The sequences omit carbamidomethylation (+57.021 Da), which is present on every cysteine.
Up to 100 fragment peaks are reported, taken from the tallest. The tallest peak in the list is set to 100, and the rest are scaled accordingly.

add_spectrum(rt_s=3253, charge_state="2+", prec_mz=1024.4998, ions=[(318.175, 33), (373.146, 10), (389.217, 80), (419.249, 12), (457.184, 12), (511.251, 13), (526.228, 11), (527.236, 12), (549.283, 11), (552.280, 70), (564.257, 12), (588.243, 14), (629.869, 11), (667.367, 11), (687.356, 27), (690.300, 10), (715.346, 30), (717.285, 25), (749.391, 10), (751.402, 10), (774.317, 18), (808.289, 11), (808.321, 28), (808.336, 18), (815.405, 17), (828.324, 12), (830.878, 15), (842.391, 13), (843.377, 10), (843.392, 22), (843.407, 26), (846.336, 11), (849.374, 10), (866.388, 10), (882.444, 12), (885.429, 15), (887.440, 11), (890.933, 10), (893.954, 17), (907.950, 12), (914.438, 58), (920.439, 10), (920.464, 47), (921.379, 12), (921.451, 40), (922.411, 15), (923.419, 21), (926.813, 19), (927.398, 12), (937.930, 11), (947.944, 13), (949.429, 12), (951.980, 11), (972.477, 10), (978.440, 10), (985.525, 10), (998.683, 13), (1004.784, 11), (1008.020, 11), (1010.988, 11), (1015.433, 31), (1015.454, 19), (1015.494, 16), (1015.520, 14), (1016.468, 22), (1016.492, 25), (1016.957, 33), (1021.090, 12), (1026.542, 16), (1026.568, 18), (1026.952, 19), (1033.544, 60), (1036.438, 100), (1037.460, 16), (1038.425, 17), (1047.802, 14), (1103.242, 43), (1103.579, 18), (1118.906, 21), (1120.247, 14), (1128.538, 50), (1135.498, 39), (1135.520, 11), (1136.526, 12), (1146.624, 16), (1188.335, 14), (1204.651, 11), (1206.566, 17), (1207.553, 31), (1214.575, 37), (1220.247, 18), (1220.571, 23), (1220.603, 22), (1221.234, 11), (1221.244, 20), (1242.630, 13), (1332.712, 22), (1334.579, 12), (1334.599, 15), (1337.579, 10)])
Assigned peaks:
419.249  y3
749.391  y6
920.464  y8
1033.544  y9
1146.624  y10
893.954  y16++
588.243  b4
717.285  b5
774.317  b6
1015.454  b9
1128.538  b10
1015.520  y9-H2O
885.429  y16-NH3++
828.324  b7-NH3
1015.494  prec-H2O++
Rank 1: FNYYEGAGILGNTTQMIR (confidence 99%)
Mods: none
Molecular formula: C91H138N24O28S
Calculated monoisotopic mass: 2046.9833 Da
Matched intensity: 17%
Cleavages seen: 9 of 17
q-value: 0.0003
From protein: N(4)-bis(Aminopropyl)spermidine synthase (NEF87_000160, A0ABY6HK21)
Observed mass: 2046.985 Da
Order not shown by the fragments: F1-N2, A7-G8, G11-N12, T13-Q15, M16-R18

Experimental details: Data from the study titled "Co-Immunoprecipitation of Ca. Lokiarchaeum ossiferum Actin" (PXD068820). Origin (species): Candidatus Lokiarchaeum ossiferum. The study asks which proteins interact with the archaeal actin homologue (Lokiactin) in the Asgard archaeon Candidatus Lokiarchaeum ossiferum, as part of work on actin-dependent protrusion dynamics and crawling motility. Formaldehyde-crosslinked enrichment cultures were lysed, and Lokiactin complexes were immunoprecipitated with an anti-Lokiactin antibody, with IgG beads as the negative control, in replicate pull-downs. Digestion of the proteins employed trypsin. MS used: timsTOF HT.